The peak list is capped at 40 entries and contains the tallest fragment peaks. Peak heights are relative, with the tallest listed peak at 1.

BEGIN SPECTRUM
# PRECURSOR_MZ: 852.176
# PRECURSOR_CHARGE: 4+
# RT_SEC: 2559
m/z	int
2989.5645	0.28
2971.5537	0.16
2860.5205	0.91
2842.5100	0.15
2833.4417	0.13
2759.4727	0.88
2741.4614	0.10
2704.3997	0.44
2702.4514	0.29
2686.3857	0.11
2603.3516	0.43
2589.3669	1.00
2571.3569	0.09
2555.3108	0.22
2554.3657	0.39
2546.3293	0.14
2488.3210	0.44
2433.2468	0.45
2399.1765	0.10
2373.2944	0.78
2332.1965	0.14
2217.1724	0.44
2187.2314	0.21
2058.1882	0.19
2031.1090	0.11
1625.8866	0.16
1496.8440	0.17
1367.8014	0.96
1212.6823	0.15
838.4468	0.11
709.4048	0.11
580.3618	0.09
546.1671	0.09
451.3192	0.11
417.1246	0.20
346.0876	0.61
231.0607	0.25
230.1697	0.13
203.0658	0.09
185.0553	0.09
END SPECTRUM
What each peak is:
203.0658 a2+
231.0607 b2+
346.0876 b3+
417.1246 b4+
451.3192 y1+
546.1671 b5+
580.3618 y2+
709.4048 y3+
838.4468 y4+
1367.8014 y6+
1496.8440 y7+
1625.8866 y8+
2058.1882 y9+
2187.2314 y10+
2373.2944 y12+
2488.3210 y13+
2571.3569 y14-H2O+
2589.3669 y14+
2702.4514 y15+
2741.4614 y16-H2O+
2759.4727 y16+
2842.5100 y17-H2O+
2860.5205 y17+
2971.5537 y18-H2O+
2989.5645 y18+
Assignment: DDDAETGLTDGEEK(tmtpro)EEPK(tmtpro)EEEK(tmtpro)
Confidence: 99%
PTMs: a TMTpro tag on K14, a TMTpro tag on K18 and a TMTpro tag on K22
Formula: C124[13C]21H232N28[15N]6O58
Theoretical neutral mass: 3404.6776 Da
Cleavages seen: 18 of 21
Source protein: Synaptotagmin-1 (Syt1, P21707)
Location: 120-141
Observed mass: 3404.675 Da
Stretches of unproven order: G11-E12, P17-K18

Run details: The sample originates from Rattus norvegicus. Recorded for this sample: material: hippocampus; time: young adult (8 weeks old at start); tmt mix: ethanol gavage and water gavage rats; fraction: 24. The peptides come from proteins digested with trypsin. Spectra from Q Exactive HF.